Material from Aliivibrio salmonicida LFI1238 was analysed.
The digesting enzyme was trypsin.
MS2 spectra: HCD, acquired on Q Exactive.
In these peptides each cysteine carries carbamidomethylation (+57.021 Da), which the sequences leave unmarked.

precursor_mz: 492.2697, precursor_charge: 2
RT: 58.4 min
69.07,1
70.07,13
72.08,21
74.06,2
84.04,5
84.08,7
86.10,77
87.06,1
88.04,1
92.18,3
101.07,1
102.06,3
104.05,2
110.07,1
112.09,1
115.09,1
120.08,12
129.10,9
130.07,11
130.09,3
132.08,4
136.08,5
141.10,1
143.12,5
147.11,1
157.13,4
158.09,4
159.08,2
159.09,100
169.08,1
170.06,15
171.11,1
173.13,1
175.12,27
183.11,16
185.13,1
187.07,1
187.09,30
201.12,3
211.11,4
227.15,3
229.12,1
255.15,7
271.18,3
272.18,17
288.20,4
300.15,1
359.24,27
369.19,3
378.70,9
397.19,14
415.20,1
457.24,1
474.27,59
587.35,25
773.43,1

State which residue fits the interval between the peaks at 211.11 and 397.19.
Gap of 186.08 observed, consistent with residue mass 186.08 for tryptophan (W).

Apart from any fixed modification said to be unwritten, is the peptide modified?
Yes. To report: cyclisation to pyroglutamate on the N-terminus.

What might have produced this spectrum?
(pyro)-QVWIDALR
Confidence in the match: 99%

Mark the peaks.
{"Imm-V": 72.08, "a1": 84.04, "Imm-L/I": 86.10, "Imm-D": 88.04, "Imm-Q": 101.07, "Imm-R-NH3": 112.09, "int AL-CO": 157.13, "y1-NH3": 158.09, "int DA-CO": 159.08, "Imm-W": 159.09, "y1": 175.12, "a2": 183.11, "int AL": 185.13, "int DA": 187.07, "int ID-CO": 201.12, "b2": 211.11, "int ID": 229.12, "y2-NH3": 271.18, "y2": 288.20, "int IDA": 300.15, "y3": 359.24, "a3": 369.19, "y6-NH3(2+)": 378.70, "b3": 397.19, "int WID": 415.20, "y4-NH3": 457.24, "y4": 474.27, "y5": 587.35, "y6": 773.43}

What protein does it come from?
6-phosphogluconate dehydrogenase, decarboxylating (gnd, B6ERV5), residues 315 to 322.

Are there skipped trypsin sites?
Zero missed sites.